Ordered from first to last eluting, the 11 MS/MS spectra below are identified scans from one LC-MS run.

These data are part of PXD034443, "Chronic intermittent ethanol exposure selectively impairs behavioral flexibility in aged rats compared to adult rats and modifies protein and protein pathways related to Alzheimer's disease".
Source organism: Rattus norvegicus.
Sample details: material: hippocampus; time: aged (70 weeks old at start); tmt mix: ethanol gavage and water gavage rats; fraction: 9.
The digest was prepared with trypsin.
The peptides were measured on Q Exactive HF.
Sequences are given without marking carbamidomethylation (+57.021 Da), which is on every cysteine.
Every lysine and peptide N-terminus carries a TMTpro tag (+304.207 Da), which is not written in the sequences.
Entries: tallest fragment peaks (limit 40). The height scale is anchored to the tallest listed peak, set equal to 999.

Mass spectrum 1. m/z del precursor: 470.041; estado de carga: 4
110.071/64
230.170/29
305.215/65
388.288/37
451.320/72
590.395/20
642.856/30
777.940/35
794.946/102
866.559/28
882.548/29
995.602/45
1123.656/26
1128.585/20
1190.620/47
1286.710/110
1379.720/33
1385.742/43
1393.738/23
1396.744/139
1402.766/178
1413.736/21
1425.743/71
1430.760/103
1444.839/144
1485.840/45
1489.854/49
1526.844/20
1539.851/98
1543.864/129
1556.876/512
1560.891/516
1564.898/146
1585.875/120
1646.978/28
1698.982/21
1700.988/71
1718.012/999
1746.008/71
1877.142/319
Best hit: EKEQFRK
Confidence in the match: strong
Elemental formula: C66[13C]21H144N16[15N]6O22; Species: Rattus norvegicus
Explained peaks:
110.071/64 none
230.170/29 none
305.215/65 whole tag
388.288/37 none
451.320/72 y_1
590.395/20 y_2-NH3
642.856/30 none
777.940/35 none
794.946/102 none
866.559/28 b_2
882.548/29 y_4
995.602/45 b_3
1123.656/26 b_4
1128.585/20 none
1190.620/47 none
1286.710/110 none
1379.720/33 none
1385.742/43 none
1393.738/23 none
1396.744/139 none
1402.766/178 none
1413.736/21 none
1425.743/71 none
1430.760/103 none
1444.839/144 none
1485.840/45 none
1489.854/49 none
1526.844/20 none
1539.851/98 none
1543.864/129 none
1556.876/512 none
1560.891/516 none
1564.898/146 none
1585.875/120 none
1646.978/28 none
1698.982/21 none
1700.988/71 none
1718.012/999 none
1746.008/71 none
1877.142/319 prec

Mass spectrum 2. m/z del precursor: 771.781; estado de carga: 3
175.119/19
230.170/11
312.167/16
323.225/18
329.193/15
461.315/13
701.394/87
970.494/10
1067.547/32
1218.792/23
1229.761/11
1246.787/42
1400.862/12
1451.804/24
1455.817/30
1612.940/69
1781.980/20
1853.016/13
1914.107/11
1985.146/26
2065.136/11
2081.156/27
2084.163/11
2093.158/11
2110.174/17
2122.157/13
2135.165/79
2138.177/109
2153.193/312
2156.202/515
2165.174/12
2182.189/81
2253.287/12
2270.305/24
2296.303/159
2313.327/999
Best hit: RAPGQKPGPDLTSAPGR
Confidence in the match: strong
Elemental formula: C88[13C]14H171N27[15N]4O29; Species: Rattus norvegicus
Explained peaks:
175.119/19 y_1
230.170/11 none
312.167/16 y_3-NH3
323.225/18 none
329.193/15 y_3
461.315/13 b_1
701.394/87 y_7
970.494/10 y_10
1067.547/32 y_11
1218.792/23 a_6
1229.761/11 b_6-NH3
1246.787/42 b_6
1400.862/12 b_8
1451.804/24 none
1455.817/30 none
1612.940/69 b_10
1781.980/20 y_15
1853.016/13 y_16
1914.107/11 b_13
1985.146/26 b_14
2065.136/11 none
2081.156/27 none
2084.163/11 none
2093.158/11 none
2110.174/17 none
2122.157/13 none
2135.165/79 none
2138.177/109 none
2153.193/312 none
2156.202/515 none
2165.174/12 none
2182.189/81 none
2253.287/12 none
2270.305/24 none
2296.303/159 none
2313.327/999 prec

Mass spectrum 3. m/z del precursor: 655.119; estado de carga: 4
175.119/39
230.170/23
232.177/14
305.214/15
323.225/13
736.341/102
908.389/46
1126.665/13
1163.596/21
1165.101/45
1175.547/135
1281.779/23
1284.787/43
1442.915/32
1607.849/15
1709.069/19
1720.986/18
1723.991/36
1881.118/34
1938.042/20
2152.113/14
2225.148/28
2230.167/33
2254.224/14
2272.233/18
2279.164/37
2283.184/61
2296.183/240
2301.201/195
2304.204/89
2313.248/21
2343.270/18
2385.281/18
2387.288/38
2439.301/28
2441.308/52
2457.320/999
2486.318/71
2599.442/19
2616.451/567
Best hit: SEGKKPGIGDSGCSAVR
Confidence in the match: strong
Elemental formula: C92[13C]21H192N26[15N]6O35S; Species: Rattus norvegicus
Explained peaks:
175.119/39 y_1
230.170/23 none
232.177/14 none
305.214/15 whole tag
323.225/13 none
736.341/102 y_7
908.389/46 y_9
1126.665/13 none
1163.596/21 none
1165.101/45 none
1175.547/135 y_12
1281.779/23 none
1284.787/43 none
1442.915/32 b_5
1607.849/15 y_13
1709.069/19 none
1720.986/18 none
1723.991/36 none
1881.118/34 none
1938.042/20 none
2152.113/14 none
2225.148/28 none
2230.167/33 none
2254.224/14 none
2272.233/18 none
2279.164/37 none
2283.184/61 none
2296.183/240 none
2301.201/195 none
2304.204/89 none
2313.248/21 none
2343.270/18 none
2385.281/18 none
2387.288/38 none
2439.301/28 none
2441.308/52 none
2457.320/999 none
2486.318/71 none
2599.442/19 none
2616.451/567 none

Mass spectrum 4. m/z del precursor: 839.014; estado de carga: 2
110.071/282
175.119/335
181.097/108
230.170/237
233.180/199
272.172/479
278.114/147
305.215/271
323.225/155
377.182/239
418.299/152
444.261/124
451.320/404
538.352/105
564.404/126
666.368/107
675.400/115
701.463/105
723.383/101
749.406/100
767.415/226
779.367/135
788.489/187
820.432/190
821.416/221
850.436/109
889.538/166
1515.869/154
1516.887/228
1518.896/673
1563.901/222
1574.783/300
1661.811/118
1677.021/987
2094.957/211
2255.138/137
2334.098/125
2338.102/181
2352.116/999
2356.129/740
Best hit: EQLLTSHLK
Confidence in the match: strong
Elemental formula: C63[13C]14H131N15[15N]4O21; Species: Rattus norvegicus
Explained peaks:
110.071/282 immonium H
175.119/335 none
181.097/108 none
230.170/237 none
233.180/199 none
272.172/479 none
278.114/147 none
305.215/271 whole tag
323.225/155 none
377.182/239 none
418.299/152 none
444.261/124 none
451.320/404 y_1
538.352/105 none
564.404/126 y_2
666.368/107 none
675.400/115 b_3
701.463/105 y_3
723.383/101 none
749.406/100 none
767.415/226 none
779.367/135 none
788.489/187 b_4
820.432/190 none
821.416/221 none
850.436/109 none
889.538/166 b_5
1515.869/154 none
1516.887/228 none
1518.896/673 none
1563.901/222 none
1574.783/300 none
1661.811/118 none
1677.021/987 prec
2094.957/211 none
2255.138/137 none
2334.098/125 none
2338.102/181 none
2352.116/999 none
2356.129/740 none

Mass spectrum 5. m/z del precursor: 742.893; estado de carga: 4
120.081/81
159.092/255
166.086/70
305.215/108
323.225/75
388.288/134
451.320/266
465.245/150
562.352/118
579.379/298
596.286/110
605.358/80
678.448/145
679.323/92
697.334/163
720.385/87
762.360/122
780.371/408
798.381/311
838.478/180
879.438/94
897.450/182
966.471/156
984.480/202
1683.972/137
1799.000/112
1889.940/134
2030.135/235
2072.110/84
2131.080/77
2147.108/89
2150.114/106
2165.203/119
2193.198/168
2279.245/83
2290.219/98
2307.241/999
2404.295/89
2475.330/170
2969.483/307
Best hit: CMTTVSWDGDKLQCVQK
Confidence in the match: very strong
Elemental formula: C109[13C]21H213N27[15N]6O38S3; Species: Rattus norvegicus
Explained peaks:
120.081/81 none
159.092/255 immonium W
166.086/70 none
305.215/108 whole tag
323.225/75 none
388.288/134 none
451.320/266 y_1
465.245/150 b_1
562.352/118 y_2-NH3
579.379/298 y_2
596.286/110 b_2
605.358/80 internal GDK
678.448/145 y_3
679.323/92 b_3-H2O
697.334/163 b_3
720.385/87 internal DGDK
762.360/122 none
780.371/408 b_4-H2O
798.381/311 b_4
838.478/180 y_4
879.438/94 b_5-H2O
897.450/182 b_5
966.471/156 b_6-H2O
984.480/202 b_6
1683.972/137 y_9
1799.000/112 y_10
1889.940/134 b_11
2030.135/235 none
2072.110/84 y_12
2131.080/77 b_13
2147.108/89 none
2150.114/106 none
2165.203/119 none
2193.198/168 none
2279.245/83 none
2290.219/98 none
2307.241/999 none
2404.295/89 none
2475.330/170 none
2969.483/307 none

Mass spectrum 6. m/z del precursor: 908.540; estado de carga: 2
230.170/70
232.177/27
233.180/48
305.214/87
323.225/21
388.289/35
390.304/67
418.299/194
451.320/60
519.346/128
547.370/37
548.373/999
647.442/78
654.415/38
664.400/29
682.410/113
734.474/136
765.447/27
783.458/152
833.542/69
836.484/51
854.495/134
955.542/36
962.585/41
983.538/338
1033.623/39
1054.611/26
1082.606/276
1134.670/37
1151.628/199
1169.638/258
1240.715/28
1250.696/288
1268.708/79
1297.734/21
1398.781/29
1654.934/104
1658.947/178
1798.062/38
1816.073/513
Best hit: LTYTAEVSVPK
Confidence in the match: very strong
Elemental formula: C71[13C]14H140N14[15N]4O24; Species: Rattus norvegicus
Explained peaks:
230.170/70 none
232.177/27 none
233.180/48 none
305.214/87 whole tag
323.225/21 none
388.289/35 none
390.304/67 a_1
418.299/194 b_1
451.320/60 y_1
519.346/128 b_2
547.370/37 none
548.373/999 y_2
647.442/78 y_3
654.415/38 a_3
664.400/29 b_3-H2O
682.410/113 b_3
734.474/136 y_4
765.447/27 b_4-H2O
783.458/152 b_4
833.542/69 y_5
836.484/51 b_5-H2O
854.495/134 b_5
955.542/36 a_6
962.585/41 y_6
983.538/338 b_6
1033.623/39 y_7
1054.611/26 a_7
1082.606/276 b_7
1134.670/37 y_8
1151.628/199 b_8-H2O
1169.638/258 b_8
1240.715/28 a_9
1250.696/288 b_9-H2O
1268.708/79 b_9
1297.734/21 y_9
1398.781/29 y_10
1654.934/104 none
1658.947/178 none
1798.062/38 none
1816.073/513 prec

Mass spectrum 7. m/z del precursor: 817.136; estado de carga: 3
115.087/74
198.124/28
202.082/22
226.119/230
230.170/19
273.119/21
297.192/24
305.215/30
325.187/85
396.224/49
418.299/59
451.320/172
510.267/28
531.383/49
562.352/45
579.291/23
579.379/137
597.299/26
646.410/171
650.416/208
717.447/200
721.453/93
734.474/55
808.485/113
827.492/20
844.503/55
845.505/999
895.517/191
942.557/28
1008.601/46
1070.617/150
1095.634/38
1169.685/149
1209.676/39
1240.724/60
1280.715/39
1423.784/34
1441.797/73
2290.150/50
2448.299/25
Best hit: LLDAQPQVANSLSSAAQK
Confidence in the match: very strong
Elemental formula: C94[13C]14H183N25[15N]4O34
Explained peaks:
115.087/74 none
198.124/28 internal QP-CO
202.082/22 internal NS
226.119/230 internal QP
230.170/19 none
273.119/21 internal ANS
297.192/24 none
305.215/30 whole tag
325.187/85 internal PQV
396.224/49 internal PQVA
418.299/59 b_1
451.320/172 y_1
510.267/28 internal PQVAN
531.383/49 b_2
562.352/45 y_2-NH3
579.291/23 none
579.379/137 y_2
597.299/26 internal PQVANS
646.410/171 b_3
650.416/208 y_3
717.447/200 b_4
721.453/93 y_4
734.474/55 none
808.485/113 y_5
827.492/20 b_5-H2O
844.503/55 none
845.505/999 b_5
895.517/191 y_6
942.557/28 b_6
1008.601/46 y_7
1070.617/150 b_7
1095.634/38 y_8
1169.685/149 b_8
1209.676/39 y_9
1240.724/60 b_9
1280.715/39 y_10
1423.784/34 b_11-H2O
1441.797/73 b_11
2290.150/50 none
2448.299/25 none

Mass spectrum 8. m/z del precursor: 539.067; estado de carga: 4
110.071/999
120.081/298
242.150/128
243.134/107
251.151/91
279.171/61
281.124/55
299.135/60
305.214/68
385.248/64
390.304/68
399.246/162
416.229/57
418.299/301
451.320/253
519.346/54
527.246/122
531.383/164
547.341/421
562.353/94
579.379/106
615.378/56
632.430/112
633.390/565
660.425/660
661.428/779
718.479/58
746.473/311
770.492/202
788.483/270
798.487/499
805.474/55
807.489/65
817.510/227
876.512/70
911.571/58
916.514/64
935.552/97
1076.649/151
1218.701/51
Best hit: ILEQFPGGSIDLQK
Confidence in the match: very strong
Elemental formula: C86[13C]14H163N19[15N]4O28; Species: Rattus norvegicus
Explained peaks:
110.071/999 none
120.081/298 immonium F
242.150/128 none
243.134/107 none
251.151/91 none
279.171/61 none
281.124/55 none
299.135/60 internal PGGS
305.214/68 whole tag
385.248/64 none
390.304/68 a_1
399.246/162 none
416.229/57 none
418.299/301 b_1
451.320/253 y_1
519.346/54 none
527.246/122 internal PGGSID
531.383/164 b_2
547.341/421 none
562.353/94 y_2-NH3
579.379/106 y_2
615.378/56 none
632.430/112 a_3
633.390/565 none
660.425/660 b_3
661.428/779 none
718.479/58 none
746.473/311 none
770.492/202 none
788.483/270 b_4
798.487/499 none
805.474/55 none
807.489/65 y_4
817.510/227 none
876.512/70 none
911.571/58 none
916.514/64 none
935.552/97 b_5
1076.649/151 none
1218.701/51 y_9

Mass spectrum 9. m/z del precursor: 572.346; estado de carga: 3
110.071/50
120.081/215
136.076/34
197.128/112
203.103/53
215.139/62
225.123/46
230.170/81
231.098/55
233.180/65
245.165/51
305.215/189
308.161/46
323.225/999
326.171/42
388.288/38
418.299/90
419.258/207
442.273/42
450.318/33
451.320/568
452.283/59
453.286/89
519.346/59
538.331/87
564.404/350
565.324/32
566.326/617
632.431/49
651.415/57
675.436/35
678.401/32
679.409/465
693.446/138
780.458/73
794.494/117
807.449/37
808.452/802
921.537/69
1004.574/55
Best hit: NFLELTELK
Confidence in the match: very strong
Elemental formula: C67[13C]14H133N13[15N]4O22; Species: Rattus norvegicus
Explained peaks:
110.071/50 none
120.081/215 immonium F
136.076/34 none
197.128/112 internal LT-H2O
203.103/53 internal TE-CO
215.139/62 internal LT
225.123/46 none
230.170/81 none
231.098/55 internal TE
233.180/65 none
245.165/51 none
305.215/189 whole tag
308.161/46 none
323.225/999 none
326.171/42 none
388.288/38 none
418.299/90 none
419.258/207 b_1
442.273/42 none
450.318/33 none
451.320/568 y_1
452.283/59 none
453.286/89 none
519.346/59 none
538.331/87 a_2
564.404/350 y_2
565.324/32 none
566.326/617 b_2
632.431/49 none
651.415/57 a_3
675.436/35 y_3-H2O
678.401/32 none
679.409/465 b_3
693.446/138 y_3
780.458/73 a_4
794.494/117 y_4
807.449/37 none
808.452/802 b_4
921.537/69 b_5
1004.574/55 b_6-H2O

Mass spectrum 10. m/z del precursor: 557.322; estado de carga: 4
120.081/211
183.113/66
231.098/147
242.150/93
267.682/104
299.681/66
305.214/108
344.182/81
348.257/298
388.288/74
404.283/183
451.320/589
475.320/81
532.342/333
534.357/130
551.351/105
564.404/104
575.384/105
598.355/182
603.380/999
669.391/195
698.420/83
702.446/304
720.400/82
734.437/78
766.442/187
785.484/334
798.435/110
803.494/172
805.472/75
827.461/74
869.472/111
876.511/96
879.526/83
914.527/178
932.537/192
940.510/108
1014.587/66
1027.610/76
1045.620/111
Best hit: VAGAVTELIQAAEAM[+15.9949]K
Confidence in the match: very strong
Elemental formula: C85[13C]14H170N20[15N]4O30S
Explained peaks:
120.081/211 none
183.113/66 none
231.098/147 internal TE
242.150/93 internal IQ
267.682/104 y_2-CH4SO^2
299.681/66 y_2^2
305.214/108 whole tag
344.182/81 internal TEL
348.257/298 none
388.288/74 none
404.283/183 b_1
451.320/589 y_1
475.320/81 b_2
532.342/333 b_3
534.357/130 y_2-CH4SO
551.351/105 none
564.404/104 none
575.384/105 a_4
598.355/182 y_2
603.380/999 b_4
669.391/195 y_3
698.420/83 none
702.446/304 b_5
720.400/82 none
734.437/78 y_4-CH4SO
766.442/187 none
785.484/334 b_6-H2O
798.435/110 y_4
803.494/172 b_6
805.472/75 y_5-CH4SO
827.461/74 none
869.472/111 y_5
876.511/96 y_6-CH4SO
879.526/83 none
914.527/178 b_7-H2O
932.537/192 b_7
940.510/108 y_6
1014.587/66 none
1027.610/76 b_8-H2O
1045.620/111 b_8

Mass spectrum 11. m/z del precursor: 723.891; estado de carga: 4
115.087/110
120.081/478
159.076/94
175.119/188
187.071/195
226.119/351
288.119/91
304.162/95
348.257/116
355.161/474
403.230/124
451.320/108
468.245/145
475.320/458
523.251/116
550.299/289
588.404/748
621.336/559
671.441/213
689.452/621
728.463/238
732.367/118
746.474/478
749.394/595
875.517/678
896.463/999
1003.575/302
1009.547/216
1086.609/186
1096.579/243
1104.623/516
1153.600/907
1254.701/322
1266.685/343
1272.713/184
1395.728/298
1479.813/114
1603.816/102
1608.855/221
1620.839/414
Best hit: GLLTGEQTPAPQELGSLFQAFVER
Confidence in the match: very strong
Elemental formula: C124[13C]7H207N31[15N]2O40; Species: Rattus norvegicus
Explained peaks:
115.087/110 none
120.081/478 immonium F
159.076/94 internal TG
175.119/188 y_1
187.071/195 internal GE
226.119/351 internal PQ
288.119/91 internal TGE
304.162/95 y_2
348.257/116 none
355.161/474 internal PQE
403.230/124 y_3
451.320/108 none
468.245/145 internal PQEL
475.320/458 b_2
523.251/116 internal PAPQE
550.299/289 y_4
588.404/748 b_3
621.336/559 y_5
671.441/213 b_4-H2O
689.452/621 b_4
728.463/238 b_5-H2O
732.367/118 y_6-NH3
746.474/478 b_5
749.394/595 y_6
875.517/678 b_6
896.463/999 y_7
1003.575/302 b_7
1009.547/216 y_8
1086.609/186 b_8-H2O
1096.579/243 y_9
1104.623/516 b_8
1153.600/907 y_10
1254.701/322 b_10-H2O
1266.685/343 y_11
1272.713/184 b_10
1395.728/298 y_12
1479.813/114 b_12-H2O
1603.816/102 y_14-NH3
1608.855/221 b_13-H2O
1620.839/414 y_14